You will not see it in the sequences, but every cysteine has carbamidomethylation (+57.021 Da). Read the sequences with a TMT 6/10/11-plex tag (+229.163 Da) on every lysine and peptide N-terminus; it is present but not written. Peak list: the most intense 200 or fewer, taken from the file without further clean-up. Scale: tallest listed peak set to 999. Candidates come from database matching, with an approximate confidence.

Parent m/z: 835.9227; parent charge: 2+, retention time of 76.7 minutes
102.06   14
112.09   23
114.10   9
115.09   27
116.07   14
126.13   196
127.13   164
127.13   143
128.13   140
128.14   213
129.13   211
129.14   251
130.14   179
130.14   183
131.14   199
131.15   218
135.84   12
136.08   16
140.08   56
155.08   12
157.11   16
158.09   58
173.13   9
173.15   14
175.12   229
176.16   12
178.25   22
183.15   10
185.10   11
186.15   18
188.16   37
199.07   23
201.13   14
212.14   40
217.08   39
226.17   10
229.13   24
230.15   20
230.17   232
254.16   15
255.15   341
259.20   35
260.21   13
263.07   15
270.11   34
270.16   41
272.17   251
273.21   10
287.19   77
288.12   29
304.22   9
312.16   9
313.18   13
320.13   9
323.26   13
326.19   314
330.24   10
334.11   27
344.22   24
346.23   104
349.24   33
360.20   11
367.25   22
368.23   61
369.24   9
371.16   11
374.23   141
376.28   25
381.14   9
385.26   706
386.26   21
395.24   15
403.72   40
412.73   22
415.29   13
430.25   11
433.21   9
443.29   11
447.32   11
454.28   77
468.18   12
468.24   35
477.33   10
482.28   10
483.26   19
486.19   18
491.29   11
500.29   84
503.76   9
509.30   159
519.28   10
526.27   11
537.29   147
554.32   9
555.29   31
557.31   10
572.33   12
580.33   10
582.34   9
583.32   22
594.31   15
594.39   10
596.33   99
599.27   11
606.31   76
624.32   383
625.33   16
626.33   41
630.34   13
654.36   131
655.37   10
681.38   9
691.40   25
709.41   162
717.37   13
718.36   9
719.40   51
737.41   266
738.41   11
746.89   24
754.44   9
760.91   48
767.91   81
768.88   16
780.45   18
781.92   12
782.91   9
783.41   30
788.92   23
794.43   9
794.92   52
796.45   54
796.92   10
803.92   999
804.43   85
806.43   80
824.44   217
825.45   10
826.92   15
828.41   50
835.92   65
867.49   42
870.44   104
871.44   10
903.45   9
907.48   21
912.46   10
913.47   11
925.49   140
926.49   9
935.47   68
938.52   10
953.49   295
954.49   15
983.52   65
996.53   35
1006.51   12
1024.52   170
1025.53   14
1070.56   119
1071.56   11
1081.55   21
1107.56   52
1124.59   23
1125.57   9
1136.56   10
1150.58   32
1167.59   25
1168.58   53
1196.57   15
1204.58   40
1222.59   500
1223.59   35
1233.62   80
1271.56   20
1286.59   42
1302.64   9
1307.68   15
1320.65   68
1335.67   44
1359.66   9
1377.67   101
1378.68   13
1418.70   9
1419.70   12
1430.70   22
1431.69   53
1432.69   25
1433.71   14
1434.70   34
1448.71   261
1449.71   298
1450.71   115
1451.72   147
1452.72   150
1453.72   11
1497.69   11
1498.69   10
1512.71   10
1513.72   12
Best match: GSYSISEAM(+15.99)DLPR, probability 99%
PTMs: oxidation on M9 | Molecular formula: C68[13C]4H116N17[15N]O25S | Bond coverage: 12 of 12 | Protein's organism: Desulfitobacterium hafniense | Precursor neutral mass: 1669.831 Da | Stretches of unproven order: none
Annotated peaks: 803.92 precursor-64(2+) | 385.26 y3 | 1222.59 b10-64 | 624.32 b4 | 255.15 y2-17 | 953.49 b7 | 737.41 b5 | 129.14 tag reporter | 272.17 y2 | 230.17 whole tag | 175.12 y1 | 131.15 tag reporter | 824.44 b6 | 128.14 tag reporter | 129.13 tag reporter | 131.14 tag reporter | 126.13 tag reporter | 130.14 tag reporter | 130.14 tag reporter | 1024.52 b8 | 127.13 tag reporter | 709.41 a5 | 509.30 a3 | 537.29 b3 | 127.13 tag reporter | 374.23 b2 | 925.49 a7 | 128.13 tag reporter | 654.36 y6-64 | 1070.56 y10-64 | 870.44 y8-64 | 346.23 a2 | 596.33 a4 | 804.43 precursor-64(2+) M+1 | 500.29 y4 | 1233.62 y11-64 | 806.43 b6-18 | 287.19 b1 | 606.31 b4-18 | 1320.65 y12-64 | 935.47 b7-18 | 835.92 precursor(2+) | 983.52 y9-64 | 368.23 y3-17 | 158.09 y1-17 | 796.45 a6 | 1107.56 b9-64 | 719.40 b5-18 | 1335.67 b11-64 | 1286.59 b10 | 217.08 internal SE | 1223.59 b10-64 M+1 | 996.53 a8 | 259.20 a1 | 270.11 internal SEA-18 | 783.41 y7-64 | 288.12 internal SEA | 334.11 internal AM(+15.99)D | 199.07 internal SE-18 | 112.09 immonium R-17 | 367.25 y3-18 | 583.32 y5-64 | 386.26 y3 M+1 | 483.26 y4-17 | 625.33 b4 M+1 | 157.11 y1-18 | 136.08 immonium Y | 826.92 precursor-18(2+) | 954.49 b7 M+1 | 263.07 internal M(+15.99)D | 254.16 y2-18 | 102.06 immonium E | 1025.53 b8 M+1 | 201.13 internal SI | 1006.51 b8-18 | 1071.56 y10-64 M+1 | 738.41 b5 M+1 | 655.37 y6-64 M+1 | 871.44 y8-64 M+1 | 482.28 y4-18 | 519.28 b3-18 | 825.45 b6 M+1 | 173.13 internal SI-28 | 718.36 y6 | 926.49 a7 M+1

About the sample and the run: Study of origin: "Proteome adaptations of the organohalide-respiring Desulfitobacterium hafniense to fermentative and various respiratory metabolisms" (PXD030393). The sample comes from Desulfitobacterium hafniense DCB-2. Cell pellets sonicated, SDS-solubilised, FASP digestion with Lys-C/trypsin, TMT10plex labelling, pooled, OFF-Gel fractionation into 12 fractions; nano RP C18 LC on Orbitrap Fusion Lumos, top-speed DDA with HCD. Sample details: strain: DCB-2; material: cells; extract: OFF-Gel peptide fraction; fraction: 02. The proteins were cleaved with trypsin. MS2 spectra: HCD, acquired on Orbitrap Fusion Lumos.